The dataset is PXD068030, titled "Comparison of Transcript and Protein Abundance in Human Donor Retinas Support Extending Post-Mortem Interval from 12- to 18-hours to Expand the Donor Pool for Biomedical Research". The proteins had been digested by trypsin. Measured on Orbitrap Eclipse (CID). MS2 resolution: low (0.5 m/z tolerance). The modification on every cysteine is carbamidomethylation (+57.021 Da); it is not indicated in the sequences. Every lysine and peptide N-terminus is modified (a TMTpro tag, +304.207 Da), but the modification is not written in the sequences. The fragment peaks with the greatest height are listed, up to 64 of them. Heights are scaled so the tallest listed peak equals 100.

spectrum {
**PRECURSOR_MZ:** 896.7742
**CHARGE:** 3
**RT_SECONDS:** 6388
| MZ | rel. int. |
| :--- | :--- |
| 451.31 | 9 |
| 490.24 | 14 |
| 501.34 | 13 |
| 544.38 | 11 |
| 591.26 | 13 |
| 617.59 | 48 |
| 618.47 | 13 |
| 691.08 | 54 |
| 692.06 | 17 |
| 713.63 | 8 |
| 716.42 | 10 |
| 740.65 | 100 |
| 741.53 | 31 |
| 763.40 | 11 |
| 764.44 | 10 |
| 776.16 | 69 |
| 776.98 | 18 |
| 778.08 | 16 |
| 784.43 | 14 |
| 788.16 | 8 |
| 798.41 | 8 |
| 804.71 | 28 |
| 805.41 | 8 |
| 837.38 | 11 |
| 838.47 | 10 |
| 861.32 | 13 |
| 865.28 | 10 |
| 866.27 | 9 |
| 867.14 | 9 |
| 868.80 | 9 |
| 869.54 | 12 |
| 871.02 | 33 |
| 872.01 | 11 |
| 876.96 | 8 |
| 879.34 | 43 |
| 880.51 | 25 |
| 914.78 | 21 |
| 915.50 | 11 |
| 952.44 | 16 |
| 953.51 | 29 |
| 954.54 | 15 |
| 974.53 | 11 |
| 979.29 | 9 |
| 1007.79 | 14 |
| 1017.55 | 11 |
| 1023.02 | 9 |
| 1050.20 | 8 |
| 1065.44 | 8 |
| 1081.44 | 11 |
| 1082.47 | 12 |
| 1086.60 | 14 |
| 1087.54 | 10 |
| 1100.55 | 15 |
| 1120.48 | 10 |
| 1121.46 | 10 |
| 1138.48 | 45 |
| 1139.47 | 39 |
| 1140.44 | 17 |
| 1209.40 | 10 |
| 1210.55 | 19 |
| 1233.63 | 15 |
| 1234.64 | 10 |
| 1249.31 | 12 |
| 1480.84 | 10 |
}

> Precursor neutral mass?
Computed: 2687.301 Da. Method: (m/z − 1.00728) × 3.

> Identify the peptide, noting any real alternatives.
- EEEAPLLFFVAGEDDMTDSLR, 99%

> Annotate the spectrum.
490.24 y4, 591.26 y5, 837.38 y7, 952.44 y8, 1081.44 y9, 1138.48 y10, 1209.40 y11, 763.40 b4, 1086.60 b7, 1233.63 b8, 617.59 b8++, 691.08 b9++, 740.65 b10++, 776.16 b11++, 804.71 b12++, 1120.48 y10-H2O, 1087.54 b7 isotope, 1139.47 y10 isotope, 1234.64 b8 isotope

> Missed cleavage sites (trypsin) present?
Missed cleavages: none.

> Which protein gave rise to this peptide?
Nucleoredoxin (NXN, Q6DKJ4), residues 363 to 383.

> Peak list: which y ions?
y4, y5, y7, y8, y9, y10 and y11.